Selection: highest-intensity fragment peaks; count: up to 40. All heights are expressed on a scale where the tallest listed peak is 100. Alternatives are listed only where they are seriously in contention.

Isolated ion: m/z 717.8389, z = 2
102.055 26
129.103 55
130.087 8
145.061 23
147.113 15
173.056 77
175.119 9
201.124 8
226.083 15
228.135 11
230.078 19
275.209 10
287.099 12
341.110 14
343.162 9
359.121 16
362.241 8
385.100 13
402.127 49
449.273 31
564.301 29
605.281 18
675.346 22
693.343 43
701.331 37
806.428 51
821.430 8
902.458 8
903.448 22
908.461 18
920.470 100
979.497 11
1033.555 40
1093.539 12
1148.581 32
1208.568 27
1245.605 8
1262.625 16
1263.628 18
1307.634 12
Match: (ac)-EN(deam)DLNLEDSSKK
Estimated confidence: fairly confident
PTMs: acetylation on the N-terminus and deamidation on N2
Chemical formula: C58H95N15O27
Calculated mass: 1433.6522 Da
Precursor error: +7.7 ppm
Explained intensity: 53%
Observed mass: 1433.663 Da
Order not shown by the fragments: E1-N2
Fragment ions:
imm. E: 102.055
y1-H2O+: 129.103
y1-NH3+: 130.087
y1+: 147.113
int LN: 228.135
y2+: 275.209
int DLN: 343.162
y3+: 362.241
y4+: 449.273
y5+: 564.301
y6+: 693.343
y7+: 806.428
y8-H2O+: 902.458
y8-NH3+: 903.448
y8+: 920.470
y9+: 1033.555
y10+: 1148.581
y11-H2O+: 1245.605

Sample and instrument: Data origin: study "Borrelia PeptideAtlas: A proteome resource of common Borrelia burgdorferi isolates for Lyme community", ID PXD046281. Source organism: Borreliella burgdorferi. Cultured spirochetes; membrane proteins enriched by surface biotinylation, total proteome fractionated by high pH reversed-phase chromatography; tryptic digests analysed by LC-MS/MS (Q Exactive and other instruments). Experimental condition: run type: fraction series; strain: B31-5A4; extract: total proteome, high pH reversed-phase fractionation; fraction: fraction 5.